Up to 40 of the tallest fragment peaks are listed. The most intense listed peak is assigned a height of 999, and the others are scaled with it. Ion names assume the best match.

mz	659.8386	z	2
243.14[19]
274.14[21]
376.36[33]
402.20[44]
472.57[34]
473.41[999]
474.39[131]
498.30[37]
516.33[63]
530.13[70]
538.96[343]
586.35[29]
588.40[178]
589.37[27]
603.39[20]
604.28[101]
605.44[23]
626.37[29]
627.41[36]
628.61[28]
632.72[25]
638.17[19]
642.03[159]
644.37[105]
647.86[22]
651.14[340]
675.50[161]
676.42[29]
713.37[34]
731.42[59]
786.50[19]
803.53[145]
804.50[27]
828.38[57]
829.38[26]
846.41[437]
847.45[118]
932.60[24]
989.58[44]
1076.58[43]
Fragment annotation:
b2 243.14
y1 376.36
y2 473.41
y2 M+1 474.39
b5-H2O 498.30
b5 516.33
y8(2+) 538.96
y3 588.40
y3 M+1 589.37
y9(2+) 603.39
b6-H2O 626.37
b6-NH3 627.41
b6 644.37
precursor-H2O(2+) 651.14
y4 675.50
y4 M+1 676.42
b7-H2O 713.37
b7 731.42
y5-NH3 786.50
y5 803.53
y5 M+1 804.50
b8-H2O 828.38
b8 846.41
b8 M+1 847.45
y6 932.60
y7 989.58
y8 1076.58
Top hit: LESGEQSDPK(tmt) (99%)
Modifications: a TMT 6/10/11-plex tag on K10; Formula: C52[13C]4H92N13[15N]O22; Precursor mass error: +0.9 ppm; Matched intensity: 86%; Cleavages seen: 9 of 9; From protein: Treacle protein (Tcof1, O08784); Residues: 1261-1270; Residues whose order the peaks leave open: none

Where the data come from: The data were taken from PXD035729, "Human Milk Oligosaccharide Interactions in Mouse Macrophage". The biological material was derived from Mus musculus. Proteolysis was carried out with trypsin. These are CID spectra. Expect fragment mass errors of up to 0.5 m/z.